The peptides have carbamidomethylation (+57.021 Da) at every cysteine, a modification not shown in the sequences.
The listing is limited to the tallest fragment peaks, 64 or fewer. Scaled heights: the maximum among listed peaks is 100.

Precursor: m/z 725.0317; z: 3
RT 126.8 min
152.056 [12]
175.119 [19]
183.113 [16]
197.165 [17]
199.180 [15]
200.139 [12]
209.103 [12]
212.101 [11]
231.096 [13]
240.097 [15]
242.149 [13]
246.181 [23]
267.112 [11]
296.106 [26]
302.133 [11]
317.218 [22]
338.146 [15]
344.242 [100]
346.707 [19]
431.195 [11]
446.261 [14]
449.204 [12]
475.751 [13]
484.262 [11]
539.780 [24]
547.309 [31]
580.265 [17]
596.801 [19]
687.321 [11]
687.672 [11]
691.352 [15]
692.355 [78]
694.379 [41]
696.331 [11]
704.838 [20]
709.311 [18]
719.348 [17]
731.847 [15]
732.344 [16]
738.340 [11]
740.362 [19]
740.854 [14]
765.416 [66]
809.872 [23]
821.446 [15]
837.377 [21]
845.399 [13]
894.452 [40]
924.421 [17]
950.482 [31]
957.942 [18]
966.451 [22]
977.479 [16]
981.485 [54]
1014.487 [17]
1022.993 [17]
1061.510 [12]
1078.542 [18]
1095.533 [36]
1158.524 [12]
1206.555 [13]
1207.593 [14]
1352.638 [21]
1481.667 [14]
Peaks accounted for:
246.18 y2 +VK
317.22 y3 +A
446.26 y4 +E
547.31 y5 +T
694.38 y6 +F
765.42 y7 +A
894.45 y8 +E
981.49 y9 +S
1095.53 y10 +N
1352.64 y12 +EQ
1481.67 y13 +E
809.87 y14²⁺ +H
845.40 y15²⁺ +A
966.45 y17²⁺ +LE
1022.99 y18²⁺ +L
346.71 b6²⁺
821.45 b7 +E
950.48 b8 +E
475.75 b8²⁺
1078.54 b9 +Q
539.78 b9²⁺
596.80 b10²⁺ +N
704.84 b12²⁺ +SE
740.36 b13²⁺ +A
1206.56 y11-NH3
732.34 y13-H2O²⁺
957.94 y17-NH3²⁺
1014.49 y18-NH3²⁺
696.33 b12-NH3²⁺
731.85 b13-NH3²⁺
719.35 precursor-NH3³⁺
209.10 int AH
231.10 int TE
302.13 int TEA
338.15 int EAH
449.20 int EAFT
Interpretation: KLLEAHEEQNSEAFTEAVK (99%)
Modifications: none
Formula: C94H149N25O34
Calculated monoisotopic mass: 2172.0699 Da
Precursor error: +1.6 ppm
Matched intensity: 59%
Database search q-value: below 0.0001
Taxon: Danio rerio

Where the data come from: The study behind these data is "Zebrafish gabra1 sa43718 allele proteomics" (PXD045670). The sample was prepared from Danio rerio. Proteomics of whole brain homogenates from zebrafish larvae carrying the gabra1 sa43718 nonsense allele compared with wildtype siblings. Pools of nine brains per genotype with two biological replicates were analysed to find proteins with abnormal expression after loss of gabra1 function. Experimental condition: material: whole brain homogenate. Proteolysis: trypsin. Instrument: Q Exactive.